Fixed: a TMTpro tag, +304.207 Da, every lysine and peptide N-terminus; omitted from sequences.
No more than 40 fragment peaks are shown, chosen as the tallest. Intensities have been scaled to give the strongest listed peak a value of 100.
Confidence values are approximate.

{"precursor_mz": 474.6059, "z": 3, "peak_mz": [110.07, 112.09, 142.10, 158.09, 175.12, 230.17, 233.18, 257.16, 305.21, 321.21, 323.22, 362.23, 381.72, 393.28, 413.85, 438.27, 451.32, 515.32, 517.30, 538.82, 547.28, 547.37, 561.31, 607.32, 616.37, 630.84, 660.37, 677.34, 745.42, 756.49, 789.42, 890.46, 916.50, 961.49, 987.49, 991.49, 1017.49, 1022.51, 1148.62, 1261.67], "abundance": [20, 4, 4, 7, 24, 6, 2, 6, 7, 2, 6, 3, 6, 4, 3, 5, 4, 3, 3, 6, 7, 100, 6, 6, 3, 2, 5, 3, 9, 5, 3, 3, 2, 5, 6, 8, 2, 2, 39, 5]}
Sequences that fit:
1) RATELASDVR, probability 0.99
Formula: C53[13C]7H105N17[15N]2O20
Monoisotopic mass: 1420.7959 Da
Error: -0.0 ppm
From protein: Nebulin-related-anchoring protein (Nrap, Q80XB4)
Taxon: Mus musculus
Ions assigned:
ion	m/z
imm R-NH3	112.09
y1-NH3	158.09
y1	175.12
y2-NH3	257.16
tag ion	305.21
b4(2+)	381.72
b5(2+)	438.27
b2-NH3	515.32
b7(2+)	517.30
y5	547.28
b3-NH3	616.37
y6	660.37
b4-NH3	745.42
y8	890.46
y9	961.49
b8	1148.62

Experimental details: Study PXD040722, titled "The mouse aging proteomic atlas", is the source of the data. Sample source (organism): Mus musculus. The sample: strain: C57BL/6J; genotype: wild type; mixed in run: ages 6, 15, 24 and 30 months. Proteolytic enzyme: trypsin. Instrument = Orbitrap Fusion Lumos.